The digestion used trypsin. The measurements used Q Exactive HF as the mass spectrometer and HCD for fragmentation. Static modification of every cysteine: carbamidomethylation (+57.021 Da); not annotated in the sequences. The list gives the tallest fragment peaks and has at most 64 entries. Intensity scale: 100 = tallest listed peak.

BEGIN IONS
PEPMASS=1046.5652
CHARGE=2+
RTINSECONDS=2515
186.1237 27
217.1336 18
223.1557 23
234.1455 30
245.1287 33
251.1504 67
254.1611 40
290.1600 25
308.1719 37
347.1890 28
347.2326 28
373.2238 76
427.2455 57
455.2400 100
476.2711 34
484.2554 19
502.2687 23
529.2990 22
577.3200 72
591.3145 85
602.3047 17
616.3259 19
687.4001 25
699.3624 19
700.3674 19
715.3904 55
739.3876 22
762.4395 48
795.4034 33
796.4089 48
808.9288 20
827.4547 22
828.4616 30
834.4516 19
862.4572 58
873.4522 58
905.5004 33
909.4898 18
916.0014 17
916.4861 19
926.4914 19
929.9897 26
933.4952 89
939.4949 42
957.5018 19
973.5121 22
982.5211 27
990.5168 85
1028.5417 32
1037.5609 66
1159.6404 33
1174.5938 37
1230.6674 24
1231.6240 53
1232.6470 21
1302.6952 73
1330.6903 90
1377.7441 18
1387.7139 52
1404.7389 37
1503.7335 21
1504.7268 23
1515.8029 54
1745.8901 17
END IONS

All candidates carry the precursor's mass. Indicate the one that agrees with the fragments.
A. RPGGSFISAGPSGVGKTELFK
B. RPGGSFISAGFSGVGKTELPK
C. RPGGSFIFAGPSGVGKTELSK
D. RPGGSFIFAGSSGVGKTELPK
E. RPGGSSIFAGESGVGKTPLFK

C fits best. The matched b and y ions number 7 for A, 7 for B, 25 for C, 11 for D and 4 for E.

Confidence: 0.99
Peak annotations:
| m/z | ion |
|---|---|
| 455.2400 | b5 |
| 1330.6903 | b14 |
| 933.4952 | b9 |
| 990.5168 | b10 |
| 1302.6952 | a14 |
| 577.3200 | y5 |
| 1037.5609 | precursor-H2O++ |
| 862.4572 | b8 |
| 873.4522 | b18++ |
| 715.3904 | b7 |
| 1515.8029 | b16 |
| 1231.6240 | b13 |
| 1387.7139 | b15 |
| 762.4395 | y7 |
| 254.1611 | b2 |
| 1174.5938 | b12 |
| 476.2711 | y4 |
| 905.5004 | a9 |
| 1159.6404 | y12 |
| 234.1455 | y2 |
| 347.2326 | y3 |
| 186.1237 | internal-GK |
| 929.9897 | b19++ |
| 687.4001 | y6-H2O |
| 1230.6674 | y13 |
| 973.5121 | b20++ |
| 808.9288 | b17++ |
| 1377.7441 | y14 |
| 602.3047 | b6 |
| 1745.8901 | b18 |